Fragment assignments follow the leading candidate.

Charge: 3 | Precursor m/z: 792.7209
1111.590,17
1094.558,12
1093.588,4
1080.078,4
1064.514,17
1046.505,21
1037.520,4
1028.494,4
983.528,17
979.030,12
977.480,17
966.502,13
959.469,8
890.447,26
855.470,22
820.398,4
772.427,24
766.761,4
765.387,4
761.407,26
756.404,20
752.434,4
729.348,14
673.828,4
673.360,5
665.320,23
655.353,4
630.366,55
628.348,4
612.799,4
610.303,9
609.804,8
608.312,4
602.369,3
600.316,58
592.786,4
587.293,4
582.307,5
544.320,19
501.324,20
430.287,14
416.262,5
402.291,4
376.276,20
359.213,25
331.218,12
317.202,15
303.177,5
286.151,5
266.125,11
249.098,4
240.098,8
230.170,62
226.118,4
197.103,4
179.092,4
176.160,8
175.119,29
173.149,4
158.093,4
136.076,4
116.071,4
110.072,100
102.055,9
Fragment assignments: 175.119 = y1+; 303.177 = y2+; 416.262 = y3+; 544.320 = y4+; 673.360 = y5+; 820.398 = y6+; 317.202 = b1+; 430.287 = b2+; 501.324 = b3+; 630.366 = b4+; 761.407 = b5+; 890.447 = b6+; 977.480 = b7+; 1064.514 = b8+; 665.320 = b10++; 729.348 = b11++; 158.093 = y1-NH3+; 286.151 = y2-NH3+; 655.353 = y5-H2O+; 756.404 = y6-CH4SO+; 855.470 = y7-CH4SO+; 983.528 = y8-CH4SO+; 1111.590 = y9-CH4SO+; 959.469 = b7-H2O+; 1046.505 = b8-H2O+; 1028.494 = b16-H2O++; 402.291 = a2+; 602.369 = a4+; 266.125 = internal-HQ; 102.055 = imm E; 110.072 = imm H; 230.170 = tag ion
Match: [TMT6plex]-SLAEMESSHQQVM[Oxidation]EQLQR - 0.99
Modified residues: a TMT 6/10/11-plex tag on the N-terminus and oxidation on M13
Calculated monoisotopic mass: 2375.1412 Da
Protein: TRIO and F-actin-binding protein (Triobp, Q99KW3)
Residues: 1764-1781
Taxon: Mus musculus
Measured neutral mass: 2375.141 Da

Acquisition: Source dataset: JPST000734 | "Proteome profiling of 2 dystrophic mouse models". Sampled organism(s): Mus musculus. The sample: strain: C57BL/6 background; material: tibialis anterior muscle; health: mixed: healthy and Duchenne muscular dystrophy models; multiplexed genotypes: wild type, mdx, mdx52 (3 mice each); fraction: IEF fraction 63. The sample was digested using trypsin. For these measurements the instrument was Q Exactive and fragmentation was done by HCD.